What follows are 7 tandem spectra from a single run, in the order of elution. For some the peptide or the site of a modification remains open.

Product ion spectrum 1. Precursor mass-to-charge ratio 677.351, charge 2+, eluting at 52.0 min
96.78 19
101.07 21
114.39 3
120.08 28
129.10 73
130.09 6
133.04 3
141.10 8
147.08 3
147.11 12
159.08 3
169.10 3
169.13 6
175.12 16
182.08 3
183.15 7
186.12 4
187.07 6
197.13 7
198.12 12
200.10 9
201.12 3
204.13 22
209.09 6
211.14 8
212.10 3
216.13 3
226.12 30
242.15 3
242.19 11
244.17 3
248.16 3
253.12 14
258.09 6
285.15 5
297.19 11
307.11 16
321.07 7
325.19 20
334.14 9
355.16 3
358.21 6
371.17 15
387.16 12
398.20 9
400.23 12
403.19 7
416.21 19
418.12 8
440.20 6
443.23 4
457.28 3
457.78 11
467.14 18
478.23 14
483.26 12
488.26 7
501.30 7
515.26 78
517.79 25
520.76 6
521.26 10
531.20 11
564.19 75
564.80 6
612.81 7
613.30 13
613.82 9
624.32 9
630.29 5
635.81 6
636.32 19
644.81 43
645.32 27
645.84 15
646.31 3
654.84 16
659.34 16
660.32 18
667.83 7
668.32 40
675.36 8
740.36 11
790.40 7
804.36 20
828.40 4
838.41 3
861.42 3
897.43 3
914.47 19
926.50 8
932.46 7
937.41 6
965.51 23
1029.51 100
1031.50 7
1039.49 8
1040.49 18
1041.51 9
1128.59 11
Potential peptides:
- (+57.02)-APVPAADM(+15.99)KPGAR 0.45
Neutral mass: 1352.687 Da
Assigned peaks:
y1+	175.12
y4+	400.23
y6+	675.36
y7+	790.40
y8+	861.42
y9+	932.46
y10+	1029.51
y10++	515.26
y11+	1128.59
y11++	564.80
b2+	226.12
b3+	325.19
y10-CH4SO+	965.51
y10-CH4SO++	483.26
a1+	101.07
a2+	198.12
a3+	297.19
PAAD internal	355.16
PAADM(+15.99)K internal	630.29

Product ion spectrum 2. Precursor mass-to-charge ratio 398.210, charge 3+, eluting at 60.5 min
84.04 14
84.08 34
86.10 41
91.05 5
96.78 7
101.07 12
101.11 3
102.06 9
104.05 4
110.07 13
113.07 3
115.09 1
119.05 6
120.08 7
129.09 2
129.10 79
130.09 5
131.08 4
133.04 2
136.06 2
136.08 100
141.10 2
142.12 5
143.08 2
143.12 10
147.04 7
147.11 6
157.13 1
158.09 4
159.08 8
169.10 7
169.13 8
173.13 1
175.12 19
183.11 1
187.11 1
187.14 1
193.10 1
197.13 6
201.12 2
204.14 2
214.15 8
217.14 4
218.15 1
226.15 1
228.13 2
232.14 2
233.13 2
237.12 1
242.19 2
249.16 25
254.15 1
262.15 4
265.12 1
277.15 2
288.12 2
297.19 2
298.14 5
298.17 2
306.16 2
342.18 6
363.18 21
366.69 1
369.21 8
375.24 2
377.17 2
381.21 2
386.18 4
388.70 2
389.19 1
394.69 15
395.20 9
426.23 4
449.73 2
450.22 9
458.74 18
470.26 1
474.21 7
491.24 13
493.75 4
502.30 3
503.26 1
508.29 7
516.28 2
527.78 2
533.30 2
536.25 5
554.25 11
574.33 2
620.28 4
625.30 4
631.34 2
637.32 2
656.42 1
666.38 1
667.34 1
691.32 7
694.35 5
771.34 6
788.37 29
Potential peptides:
- YIKPAEQGMR 0.99
Modifications: none | Calculated monoisotopic mass: 1191.6070 Da | Neutral mass: 1191.608 Da
Assigned peaks:
y1+	175.12
y2+	306.16
y3+	363.18
y4+	491.24
y5+	620.28
y6+	691.32
y7+	788.37
y7++	394.69
y8++	458.74
b2+	277.15
b4+	502.30
y1-NH3+	158.09
y4-NH3+	474.21
y7-NH3+	771.34
y7-NH3++	386.18
y8-H2O++	449.73
y8-NH3++	450.22
a2+	249.16
PA-CO internal	141.10
PA internal	169.10
KP internal	226.15
IK internal	242.19
KPA internal	297.19
PAE internal	298.14
KPAE internal	426.23
E-H2O immonium	84.04
K-NH3 immonium	84.08
L/I immonium	86.10
Q immonium	101.07
K immonium	101.11
E immonium	102.06
M immonium	104.05
Y immonium	136.08

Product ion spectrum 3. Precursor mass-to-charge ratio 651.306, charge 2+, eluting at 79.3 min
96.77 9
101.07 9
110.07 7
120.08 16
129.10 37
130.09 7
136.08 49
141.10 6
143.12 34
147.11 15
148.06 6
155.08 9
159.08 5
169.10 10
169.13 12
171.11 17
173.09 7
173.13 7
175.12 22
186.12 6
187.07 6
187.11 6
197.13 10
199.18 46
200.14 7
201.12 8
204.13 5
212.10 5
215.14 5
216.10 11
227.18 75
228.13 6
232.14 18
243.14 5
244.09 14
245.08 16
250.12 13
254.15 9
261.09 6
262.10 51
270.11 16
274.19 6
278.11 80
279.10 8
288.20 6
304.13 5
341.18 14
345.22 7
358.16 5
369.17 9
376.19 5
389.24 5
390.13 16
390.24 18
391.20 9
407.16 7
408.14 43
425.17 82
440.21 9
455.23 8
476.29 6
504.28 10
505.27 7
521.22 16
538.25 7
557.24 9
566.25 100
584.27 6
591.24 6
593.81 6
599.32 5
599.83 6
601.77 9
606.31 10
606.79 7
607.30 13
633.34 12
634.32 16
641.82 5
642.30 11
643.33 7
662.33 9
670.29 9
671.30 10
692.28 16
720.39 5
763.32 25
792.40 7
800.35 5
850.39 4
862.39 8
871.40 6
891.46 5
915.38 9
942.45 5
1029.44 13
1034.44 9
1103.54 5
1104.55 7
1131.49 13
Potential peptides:
- VAPGDVATES(+27.99)DGR 0.75
- VAPGDVAT(+27.99)ESDGR 0.10
These differ only in where the modification sits.
Neutral mass: 1300.597 Da
Assigned peaks (first sequence):
y1+	175.12
y2+	232.14
y5+	591.24
y6+	692.28
y7+	763.32
y8+	862.39
y10+	1034.44
y11+	1131.49
y11++	566.25
y12++	601.77
b2+	171.11
b5+	440.21
y11-H2O++	557.24
a2+	143.12
prec-H2O++	642.30
PGD internal	270.11
PGDV internal	369.17

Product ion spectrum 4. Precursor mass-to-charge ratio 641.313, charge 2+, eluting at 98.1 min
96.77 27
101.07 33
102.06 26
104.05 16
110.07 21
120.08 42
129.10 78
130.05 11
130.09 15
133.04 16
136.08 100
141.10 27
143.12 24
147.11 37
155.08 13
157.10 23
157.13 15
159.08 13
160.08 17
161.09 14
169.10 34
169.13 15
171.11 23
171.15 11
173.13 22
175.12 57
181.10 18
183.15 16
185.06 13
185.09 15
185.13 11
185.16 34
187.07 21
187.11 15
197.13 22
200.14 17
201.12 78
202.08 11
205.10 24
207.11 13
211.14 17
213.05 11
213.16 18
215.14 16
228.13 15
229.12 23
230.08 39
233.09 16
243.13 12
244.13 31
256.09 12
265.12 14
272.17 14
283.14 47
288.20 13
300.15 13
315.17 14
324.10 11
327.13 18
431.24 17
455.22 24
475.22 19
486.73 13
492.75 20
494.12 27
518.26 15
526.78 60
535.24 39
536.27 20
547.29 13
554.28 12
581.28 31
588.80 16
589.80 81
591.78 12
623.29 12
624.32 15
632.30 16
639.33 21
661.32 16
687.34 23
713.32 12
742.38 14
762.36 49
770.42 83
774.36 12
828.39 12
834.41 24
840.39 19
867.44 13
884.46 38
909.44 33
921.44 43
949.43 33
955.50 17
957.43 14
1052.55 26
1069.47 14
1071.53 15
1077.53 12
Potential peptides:
- DNPANPEIHFK 0.99
Modifications: none | Calculated monoisotopic mass: 1280.6149 Da | Neutral mass: 1280.611 Da
Assigned peaks:
y1+	147.11
y3+	431.24
y6+	770.42
y7+	884.46
y8+	955.50
y9+	1052.55
y9++	526.78
b2+	230.08
b3+	327.13
y1-H2O+	129.10
y1-NH3+	130.09
y7-NH3+	867.44
b2-NH3+	213.05
a2+	202.08
E immonium	102.06
H immonium	110.07
F immonium	120.08

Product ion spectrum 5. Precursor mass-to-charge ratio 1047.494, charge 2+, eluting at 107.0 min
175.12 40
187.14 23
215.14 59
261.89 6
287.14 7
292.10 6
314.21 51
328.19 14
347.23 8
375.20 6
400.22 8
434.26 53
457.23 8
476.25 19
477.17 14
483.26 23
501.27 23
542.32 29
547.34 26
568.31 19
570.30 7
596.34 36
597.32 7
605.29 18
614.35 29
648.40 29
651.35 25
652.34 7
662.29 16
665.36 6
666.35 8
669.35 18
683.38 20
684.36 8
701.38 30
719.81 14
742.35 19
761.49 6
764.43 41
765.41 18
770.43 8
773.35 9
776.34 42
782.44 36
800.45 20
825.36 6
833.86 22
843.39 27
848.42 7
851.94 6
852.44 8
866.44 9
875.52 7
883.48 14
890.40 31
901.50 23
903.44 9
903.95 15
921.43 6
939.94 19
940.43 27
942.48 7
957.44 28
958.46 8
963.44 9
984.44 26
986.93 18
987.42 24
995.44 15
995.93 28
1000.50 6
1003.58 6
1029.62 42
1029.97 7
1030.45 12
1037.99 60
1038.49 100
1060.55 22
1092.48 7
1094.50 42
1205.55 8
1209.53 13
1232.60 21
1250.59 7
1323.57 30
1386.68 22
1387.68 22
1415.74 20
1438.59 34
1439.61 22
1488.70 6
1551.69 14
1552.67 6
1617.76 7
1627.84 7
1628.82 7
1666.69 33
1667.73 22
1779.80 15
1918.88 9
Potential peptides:
- TLVIDIDNDHNTHETAER isolated at M+1 0.90
Modifications: none | Calculated monoisotopic mass: 2091.9821 Da | Neutral mass: 2092.973 Da (M+1 peak)
Assigned peaks:
y1+	175.12
y3+	375.20
y4+	476.25
y5+	605.29
y6+	742.35
y7+	843.39
y8+	957.44
y9+	1094.50
y10+	1209.53
y11+	1323.57
y11++	662.29
y12+	1438.59
y12++	719.81
y13+	1551.69
y13++	776.34
y14+	1666.69
y14++	833.86
y15+	1779.80
y15++	890.40
y16++	939.94
b2+	215.14
b3+	314.21
b5+	542.32
b7+	770.43
b11+	1250.59
b13+	1488.70
b14+	1617.76
b17+	1918.88
y2-NH3+	287.14
b11-H2O+	1232.60
a2+	187.14
prec-H2O++	1037.99
prec-NH3++	1038.49
VID internal	328.19
IDID internal	457.23
y16++ 13C	940.43

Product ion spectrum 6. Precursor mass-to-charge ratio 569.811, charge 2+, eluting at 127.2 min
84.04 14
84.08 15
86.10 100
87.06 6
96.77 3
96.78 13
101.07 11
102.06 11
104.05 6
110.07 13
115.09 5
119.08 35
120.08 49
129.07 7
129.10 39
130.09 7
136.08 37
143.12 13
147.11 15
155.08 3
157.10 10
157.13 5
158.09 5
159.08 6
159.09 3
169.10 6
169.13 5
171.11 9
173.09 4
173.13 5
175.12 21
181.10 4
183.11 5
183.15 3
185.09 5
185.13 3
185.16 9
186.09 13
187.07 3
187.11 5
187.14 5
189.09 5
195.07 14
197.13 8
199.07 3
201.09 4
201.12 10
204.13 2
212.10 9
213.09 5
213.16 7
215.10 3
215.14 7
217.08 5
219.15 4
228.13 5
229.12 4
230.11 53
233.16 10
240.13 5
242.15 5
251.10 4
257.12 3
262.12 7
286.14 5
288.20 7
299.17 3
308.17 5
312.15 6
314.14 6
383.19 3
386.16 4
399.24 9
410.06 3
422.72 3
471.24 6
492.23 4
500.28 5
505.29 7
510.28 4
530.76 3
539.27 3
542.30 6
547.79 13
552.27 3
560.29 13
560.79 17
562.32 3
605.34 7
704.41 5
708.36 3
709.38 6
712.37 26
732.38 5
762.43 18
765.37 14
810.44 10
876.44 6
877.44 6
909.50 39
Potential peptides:
- TQFGSITGSLK 0.55
Neutral mass: 1137.607 Da
Assigned peaks:
y1+	147.11
y5+	505.29
y8+	762.43
y9+	909.50
b2+	230.11
y1-H2O+	129.10
y1-NH3+	130.09
y10-H2O++	510.28
b2-H2O+	212.10
b2-NH3+	213.09
Q-NH3 immonium	84.04
K-NH3 immonium	84.08
L/I immonium	86.10
Q immonium	101.07
F immonium	120.08

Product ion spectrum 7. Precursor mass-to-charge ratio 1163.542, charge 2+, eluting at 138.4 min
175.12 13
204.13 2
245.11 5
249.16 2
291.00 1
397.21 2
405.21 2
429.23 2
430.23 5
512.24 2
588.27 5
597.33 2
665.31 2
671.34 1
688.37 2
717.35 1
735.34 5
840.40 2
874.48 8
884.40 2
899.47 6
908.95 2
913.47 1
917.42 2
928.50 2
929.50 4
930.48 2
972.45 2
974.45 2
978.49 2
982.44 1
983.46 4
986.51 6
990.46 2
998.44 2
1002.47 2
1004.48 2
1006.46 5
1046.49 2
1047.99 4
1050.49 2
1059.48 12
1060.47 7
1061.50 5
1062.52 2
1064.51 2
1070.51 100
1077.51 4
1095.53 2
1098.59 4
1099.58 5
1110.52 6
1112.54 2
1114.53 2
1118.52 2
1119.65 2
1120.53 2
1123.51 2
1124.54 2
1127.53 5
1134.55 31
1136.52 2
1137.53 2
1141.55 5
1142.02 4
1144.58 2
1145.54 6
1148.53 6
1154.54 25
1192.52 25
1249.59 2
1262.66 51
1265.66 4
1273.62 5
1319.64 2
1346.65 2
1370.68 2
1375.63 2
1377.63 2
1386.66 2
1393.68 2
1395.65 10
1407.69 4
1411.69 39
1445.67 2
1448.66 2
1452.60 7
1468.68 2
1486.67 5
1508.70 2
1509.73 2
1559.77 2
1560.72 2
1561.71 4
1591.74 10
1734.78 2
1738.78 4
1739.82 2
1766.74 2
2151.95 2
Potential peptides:
- ADSASRFPSASDMESVQGSIQR 0.90
Modifications: none | Calculated monoisotopic mass: 2325.0655 Da | Neutral mass: 2325.069 Da
Assigned peaks:
y1+	175.12
y6+	688.37
y8+	874.48
y10+	1134.55
y11+	1249.59
y15+	1591.74
y16+	1738.78
y20++	1070.51
b6+	588.27
b7+	735.34
b10+	990.46
b11+	1077.51
b12+	1192.52
b14+	1452.60
b17+	1766.74
b21+	2151.95
y6-NH3+	671.34
y9-NH3+	986.51
y20-H2O++	1061.50
b10-H2O+	972.45
b11-H2O+	1059.48
b11-NH3+	1060.47
prec-H2O++	1154.54

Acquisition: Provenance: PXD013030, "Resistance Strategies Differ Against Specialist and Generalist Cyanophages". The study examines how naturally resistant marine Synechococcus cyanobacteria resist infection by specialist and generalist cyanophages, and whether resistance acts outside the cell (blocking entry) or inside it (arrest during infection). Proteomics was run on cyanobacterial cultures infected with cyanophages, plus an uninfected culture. Conditions of this sample: organism: Synechococcus; treatment: cyanophage infection. The enzyme used for digestion was trypsin. Instrument used: Q Exactive. Fragmentation used: HCD.